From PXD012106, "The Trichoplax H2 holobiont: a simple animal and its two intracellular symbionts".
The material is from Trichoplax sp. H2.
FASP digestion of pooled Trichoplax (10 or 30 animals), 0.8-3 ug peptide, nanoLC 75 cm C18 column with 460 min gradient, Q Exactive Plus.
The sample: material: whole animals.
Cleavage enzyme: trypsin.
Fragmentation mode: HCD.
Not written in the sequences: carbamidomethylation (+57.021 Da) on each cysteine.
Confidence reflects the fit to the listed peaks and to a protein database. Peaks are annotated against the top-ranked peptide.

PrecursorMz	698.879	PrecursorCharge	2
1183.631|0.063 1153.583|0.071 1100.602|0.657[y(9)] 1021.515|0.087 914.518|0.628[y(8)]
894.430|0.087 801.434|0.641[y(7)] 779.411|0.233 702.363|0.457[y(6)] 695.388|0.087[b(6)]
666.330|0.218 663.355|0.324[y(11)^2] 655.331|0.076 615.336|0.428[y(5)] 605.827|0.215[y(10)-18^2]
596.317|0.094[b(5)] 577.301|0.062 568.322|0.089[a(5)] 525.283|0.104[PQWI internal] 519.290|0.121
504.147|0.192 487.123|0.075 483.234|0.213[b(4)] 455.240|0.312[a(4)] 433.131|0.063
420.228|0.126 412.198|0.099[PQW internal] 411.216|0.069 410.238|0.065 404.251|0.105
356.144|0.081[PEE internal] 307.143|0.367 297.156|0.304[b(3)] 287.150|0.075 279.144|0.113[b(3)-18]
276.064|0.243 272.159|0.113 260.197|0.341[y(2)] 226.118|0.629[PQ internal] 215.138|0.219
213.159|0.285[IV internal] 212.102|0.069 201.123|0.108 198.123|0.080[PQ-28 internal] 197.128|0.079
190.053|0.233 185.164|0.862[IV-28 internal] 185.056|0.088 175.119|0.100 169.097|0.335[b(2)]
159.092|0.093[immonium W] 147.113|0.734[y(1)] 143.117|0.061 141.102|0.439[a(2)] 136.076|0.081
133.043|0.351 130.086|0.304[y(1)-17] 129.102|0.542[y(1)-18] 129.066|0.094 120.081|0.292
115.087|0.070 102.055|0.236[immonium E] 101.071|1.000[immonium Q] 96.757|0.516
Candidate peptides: {"APQWIVSPEEIK": "near certain"}
Chemical formula: C65H101N15O19
Bonds covered: 9 of 11
Protein match: Dimethylglycine dehydrogenase (TRIADDRAFT_54121, B3RR61)
Precursor neutral mass: 1395.743 Da
Residues whose order the peaks leave open: P8-E10
Probable co-eluting peptide: CDNNILM[Oxidation]VLCK/2 at m/z 698.32, with b(2) 276.064, y(2) 307.143, y(3) 420.228, b(4) 504.147, y(5) 666.330, y(6) 779.411